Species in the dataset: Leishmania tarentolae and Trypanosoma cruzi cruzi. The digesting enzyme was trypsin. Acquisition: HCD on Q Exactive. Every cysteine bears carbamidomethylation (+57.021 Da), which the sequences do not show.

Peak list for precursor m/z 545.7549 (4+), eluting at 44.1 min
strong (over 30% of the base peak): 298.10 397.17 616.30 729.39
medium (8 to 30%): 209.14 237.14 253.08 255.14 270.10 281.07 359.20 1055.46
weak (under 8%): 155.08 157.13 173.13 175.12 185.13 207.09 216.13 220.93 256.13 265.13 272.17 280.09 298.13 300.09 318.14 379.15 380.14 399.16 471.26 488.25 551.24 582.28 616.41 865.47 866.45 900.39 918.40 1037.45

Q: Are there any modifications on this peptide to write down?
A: No, none to report.

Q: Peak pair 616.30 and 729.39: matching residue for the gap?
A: A residue mass of 113.08, that of leucine or isoleucine (L/I), matches the observed gap of 113.09.

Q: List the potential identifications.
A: CHVPGTSKECGTHLAGESPR
Match probability: 99%
Also possible: nothing close

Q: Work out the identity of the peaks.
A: 155.08 (internal PG) | 157.13 (internal LA-CO) | 175.12 (y_1) | 185.13 (internal LA) | 209.14 (internal HV-CO) | 216.13 (internal SK) | 237.14 (internal HV) | 255.14 (y_2-NH3) | 256.13 (internal PGT) | 270.10 (a_2) | 272.17 (y_2) | 280.09 (b_2-H2O) | 298.10 (b_2) | 359.20 (y_3) | 379.15 (b_3-H2O) | 397.17 (b_3) | 471.26 (internal PGTSK) | 488.25 (y_4) | 551.24 (b_5) | 616.30 (y_6) | 729.39 (y_7) | 866.45 (y_8)

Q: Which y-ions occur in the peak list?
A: y1, y2, y3, y4, y6, y7 and y8.

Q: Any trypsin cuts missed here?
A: Yes, 1; the enzyme did not cut after K8.

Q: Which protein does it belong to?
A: CCHC-type domain-containing protein (LtaPh_3328900, A0A640KSM6, Leishmania tarentolae), residues 833 to 852.